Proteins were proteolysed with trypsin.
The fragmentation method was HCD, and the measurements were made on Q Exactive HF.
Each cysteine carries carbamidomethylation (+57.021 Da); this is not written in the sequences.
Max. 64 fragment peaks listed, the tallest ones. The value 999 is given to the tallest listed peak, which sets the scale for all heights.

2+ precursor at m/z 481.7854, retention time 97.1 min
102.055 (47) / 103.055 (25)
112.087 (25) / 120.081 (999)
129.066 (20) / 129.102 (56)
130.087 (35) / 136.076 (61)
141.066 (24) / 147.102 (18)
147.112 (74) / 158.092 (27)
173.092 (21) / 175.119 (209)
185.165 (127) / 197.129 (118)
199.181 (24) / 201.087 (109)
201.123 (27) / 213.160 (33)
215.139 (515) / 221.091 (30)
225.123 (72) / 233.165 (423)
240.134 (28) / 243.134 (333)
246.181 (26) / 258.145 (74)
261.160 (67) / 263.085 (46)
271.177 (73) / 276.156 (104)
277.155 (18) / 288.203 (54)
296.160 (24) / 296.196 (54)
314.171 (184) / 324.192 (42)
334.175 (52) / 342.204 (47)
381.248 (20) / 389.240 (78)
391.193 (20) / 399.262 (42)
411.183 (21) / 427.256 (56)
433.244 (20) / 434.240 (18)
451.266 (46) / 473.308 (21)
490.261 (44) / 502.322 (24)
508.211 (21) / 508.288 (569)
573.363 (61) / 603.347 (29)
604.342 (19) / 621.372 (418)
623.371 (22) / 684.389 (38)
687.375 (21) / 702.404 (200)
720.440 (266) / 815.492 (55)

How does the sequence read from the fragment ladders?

Precursor: m/z 481.7854; charge: 2+; neutral mass: 961.556 Da.

y ions, from the C-terminus, starting at water plus a proton (19.018):
y1 175.119: +156.101 = R
y2 288.203: +113.084 = L/I
y3 451.266: +163.063 = Y
y4 508.288: +57.022 = G
y5 621.372: +113.084 = L/I
y6 720.440: +99.068 = V
From the final y ion to the whole peptide (MH+): 242.12 = a gap (could be E + L/I, or K + N, in either order)

b-ion ladder, read starting at the N-terminus, from a single proton (1.007):
b2 243.134: +242.127 = a gap (could be E + L/I, or K + N, in either order)
b3 342.204: +99.070 = V

Together the steps give [242.127]VLGYLR, with each open stretch written as its mass. Any L could be I.

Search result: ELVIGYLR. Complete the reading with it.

EL accounts for the 242.127 gap (calc. 242.127).
Calculated mass 961.560 Da; observed 961.556 Da.

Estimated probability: 90%
Peak assignments: 175.119 (y1+), 288.203 (y2+), 451.266 (y3+), 508.288 (y4+), 621.372 (y5+), 720.440 (y6+), 243.134 (b2+), 342.204 (b3+), 158.092 (y1-NH3+), 271.177 (y2-NH3+), 434.240 (y3-NH3+), 604.342 (y5-NH3+), 225.123 (b2-H2O+), 324.192 (b3-H2O+), 102.055 (a1+), 215.139 (a2+), 185.165 (int(LV-CO)), 213.160 (int(LV)), 221.091 (int(GY)), 277.155 (int(YL)), 334.175 (int(IGY)), 433.244 (int(VIGY)), 112.087 (imm R-NH3), 136.076 (imm Y)